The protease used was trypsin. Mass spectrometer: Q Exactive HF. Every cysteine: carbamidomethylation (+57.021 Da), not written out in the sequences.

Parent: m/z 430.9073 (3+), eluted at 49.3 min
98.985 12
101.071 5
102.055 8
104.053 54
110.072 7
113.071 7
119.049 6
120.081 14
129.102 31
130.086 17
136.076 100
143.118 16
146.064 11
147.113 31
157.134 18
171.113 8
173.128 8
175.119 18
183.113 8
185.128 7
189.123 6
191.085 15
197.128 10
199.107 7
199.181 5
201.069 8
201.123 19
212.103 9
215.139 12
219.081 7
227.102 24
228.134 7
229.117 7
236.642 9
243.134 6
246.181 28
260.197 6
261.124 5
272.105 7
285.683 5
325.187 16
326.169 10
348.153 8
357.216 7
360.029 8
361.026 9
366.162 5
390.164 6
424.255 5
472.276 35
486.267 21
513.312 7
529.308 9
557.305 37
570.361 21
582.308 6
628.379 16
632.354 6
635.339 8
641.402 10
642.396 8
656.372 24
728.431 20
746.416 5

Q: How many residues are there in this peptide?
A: Residue count: 11.

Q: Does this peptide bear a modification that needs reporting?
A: The answer is no.

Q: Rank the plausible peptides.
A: TRVEAVYPEVK
Match probability: 99%

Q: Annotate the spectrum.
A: 136.076 immonium Y; 557.305 b5; 472.276 y4; 129.102 y1-H2O; 147.113 y1; 246.181 y2; 656.372 b6; 486.267 b4; 130.086 y1-NH3; 628.379 a6; 326.169 internal PEV; 529.308 a5; 236.642 y4++; 635.339 y5; 102.055 immonium E; 357.216 y3-H2O; 390.164 internal YPE

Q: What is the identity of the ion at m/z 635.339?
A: The ion y5 accounts for m/z 635.339: the last 5 residues (YPEVK), charge 1+.

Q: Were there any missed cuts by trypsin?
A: 1, C-terminal to R2.

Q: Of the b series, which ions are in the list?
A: b4, b5 and b6.

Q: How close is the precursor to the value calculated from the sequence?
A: Computed m/z 430.9066, giving +1.6 ppm error.